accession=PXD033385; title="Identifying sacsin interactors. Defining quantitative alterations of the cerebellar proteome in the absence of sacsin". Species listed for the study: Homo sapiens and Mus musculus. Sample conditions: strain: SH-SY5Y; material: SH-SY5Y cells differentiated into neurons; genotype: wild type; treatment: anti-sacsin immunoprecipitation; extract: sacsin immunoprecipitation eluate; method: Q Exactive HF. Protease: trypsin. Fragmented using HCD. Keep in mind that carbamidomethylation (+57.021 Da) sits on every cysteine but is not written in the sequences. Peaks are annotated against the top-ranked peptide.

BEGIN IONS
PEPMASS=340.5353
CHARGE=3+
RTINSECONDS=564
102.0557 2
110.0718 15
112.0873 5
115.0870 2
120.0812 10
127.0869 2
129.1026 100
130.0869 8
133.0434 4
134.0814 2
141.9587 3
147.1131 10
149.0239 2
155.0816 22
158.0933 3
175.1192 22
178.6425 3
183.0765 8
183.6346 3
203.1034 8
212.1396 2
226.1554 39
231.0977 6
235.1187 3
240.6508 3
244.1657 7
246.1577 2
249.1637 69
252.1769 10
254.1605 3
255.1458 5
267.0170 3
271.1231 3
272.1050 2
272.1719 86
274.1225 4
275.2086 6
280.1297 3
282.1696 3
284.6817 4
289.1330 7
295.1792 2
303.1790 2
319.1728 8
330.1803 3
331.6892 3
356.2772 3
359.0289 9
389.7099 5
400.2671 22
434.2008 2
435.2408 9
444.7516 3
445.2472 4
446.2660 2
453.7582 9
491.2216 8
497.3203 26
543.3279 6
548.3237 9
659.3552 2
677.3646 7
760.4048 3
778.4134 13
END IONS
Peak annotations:
147.1131	y1
275.2086	y2
435.2408	y3
548.3237	y4
677.3646	y5
778.4134	y6
389.7099	y6 2+
453.7582	y7 2+
129.1026	y1-H2O
130.0869	y1-NH3
659.3552	y5-H2O
330.1803	y5-H2O 2+
760.4048	y6-H2O
444.7516	y7-H2O 2+
445.2472	y7-NH3 2+
102.0557	E immonium
133.0434	C(cam) immonium
Proposed sequence: IKTELCKK
Confidence: 90%
Formula: C44H82N12O13S | Calculated monoisotopic mass: 1018.5845 Da | Intensity explained: 30% | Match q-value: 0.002 | Neutral mass: 1018.584 Da